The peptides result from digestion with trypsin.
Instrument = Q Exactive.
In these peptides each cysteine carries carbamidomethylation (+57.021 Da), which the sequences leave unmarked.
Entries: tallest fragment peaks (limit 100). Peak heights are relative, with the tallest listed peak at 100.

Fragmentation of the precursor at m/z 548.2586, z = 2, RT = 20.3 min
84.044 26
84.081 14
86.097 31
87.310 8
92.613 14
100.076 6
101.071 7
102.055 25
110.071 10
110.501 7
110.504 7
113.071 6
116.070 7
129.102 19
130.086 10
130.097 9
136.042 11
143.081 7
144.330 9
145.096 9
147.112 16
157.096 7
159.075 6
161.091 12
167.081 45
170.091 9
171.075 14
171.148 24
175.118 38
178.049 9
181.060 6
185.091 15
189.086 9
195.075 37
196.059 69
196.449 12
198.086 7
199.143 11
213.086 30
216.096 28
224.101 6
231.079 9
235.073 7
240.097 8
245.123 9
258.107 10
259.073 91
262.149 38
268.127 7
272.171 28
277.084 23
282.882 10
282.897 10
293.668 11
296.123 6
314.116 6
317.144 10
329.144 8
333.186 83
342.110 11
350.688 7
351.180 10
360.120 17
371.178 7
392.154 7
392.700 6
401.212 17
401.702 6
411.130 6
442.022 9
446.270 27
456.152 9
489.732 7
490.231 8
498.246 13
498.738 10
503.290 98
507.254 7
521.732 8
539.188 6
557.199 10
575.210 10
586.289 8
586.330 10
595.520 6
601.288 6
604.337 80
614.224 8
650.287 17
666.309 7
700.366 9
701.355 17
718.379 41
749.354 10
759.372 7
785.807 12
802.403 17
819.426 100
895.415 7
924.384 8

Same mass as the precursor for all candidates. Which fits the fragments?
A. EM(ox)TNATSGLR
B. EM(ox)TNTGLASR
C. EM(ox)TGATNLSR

Selected: B, EM(ox)TNTGLASR. For the b and y ions, the match counts are 5 for A, 9 for B and 5 for C.

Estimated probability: 99%
Peak annotations: 84.044: Imm-E-H2O, 86.097: Imm-L/I, 102.055: a1, 159.075: internal-TG, 175.118: y1, 198.086: internal-TN-H2O, 213.086: b2-CH4SO, 216.096: internal-TN, 245.123: y2-NH3, 259.073: b2-H2O, 262.149: y2, 277.084: b2, 293.668: y6-H2O^2+, 317.144: internal-TNT, 333.186: y3, 350.688: y7-H2O^2+, 351.180: y7-NH3^2+, 360.120: b3-H2O, 401.212: y8-H2O^2+, 401.702: y8-NH3^2+, 446.270: y4, 503.290: y5, 575.210: b5-H2O, 586.330: y6-H2O, 604.337: y6, 700.366: y7-H2O, 701.355: y7-NH3, 718.379: y7, 802.403: y8-NH3, 819.426: y8